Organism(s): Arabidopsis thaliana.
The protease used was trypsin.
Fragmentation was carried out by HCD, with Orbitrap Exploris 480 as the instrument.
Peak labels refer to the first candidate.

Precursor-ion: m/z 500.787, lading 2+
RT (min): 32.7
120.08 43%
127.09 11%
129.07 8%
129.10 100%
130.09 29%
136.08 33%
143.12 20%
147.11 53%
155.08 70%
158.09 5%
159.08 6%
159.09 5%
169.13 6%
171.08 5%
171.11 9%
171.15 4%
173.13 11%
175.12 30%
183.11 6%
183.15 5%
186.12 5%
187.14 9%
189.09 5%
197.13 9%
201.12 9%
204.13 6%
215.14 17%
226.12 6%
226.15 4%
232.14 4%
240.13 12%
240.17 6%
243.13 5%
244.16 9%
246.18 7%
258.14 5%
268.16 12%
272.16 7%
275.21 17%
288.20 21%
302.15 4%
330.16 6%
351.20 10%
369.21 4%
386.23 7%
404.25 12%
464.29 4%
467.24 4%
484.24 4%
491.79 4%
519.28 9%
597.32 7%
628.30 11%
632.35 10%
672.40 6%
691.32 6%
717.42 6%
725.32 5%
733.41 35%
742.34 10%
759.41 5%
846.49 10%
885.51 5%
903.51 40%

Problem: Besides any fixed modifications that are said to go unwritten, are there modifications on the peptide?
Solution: No modifications to list.

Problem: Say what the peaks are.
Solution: y1 +K at 147.11 | y2 +K at 275.21 | y3 +E at 404.25 | y4 +D at 519.28 | y5 +I at 632.35 | y6 +T at 733.41 | y7 +I at 846.49 | y8 +G at 903.51 | b2 +PG at 155.08 | b3 +I at 268.16 | b4 +T at 369.21 | b6 +ID at 597.32 | y1-H2O at 129.10 | y1-NH3 at 130.09 | y3-H2O at 386.23 | y8-H2O at 885.51 | b4-H2O at 351.20 | b5-H2O at 464.29 | a2 at 127.09 | a3 at 240.17 | int GI-CO at 143.12 | int GI at 171.11 | int IT-CO at 187.14 | int IT-H2O at 197.13 | int IT at 215.14 | int EK-H2O at 240.13 | int EK at 258.14 | int TID at 330.16

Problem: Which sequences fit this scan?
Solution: PGITIDEKK
Confidence: high, 99%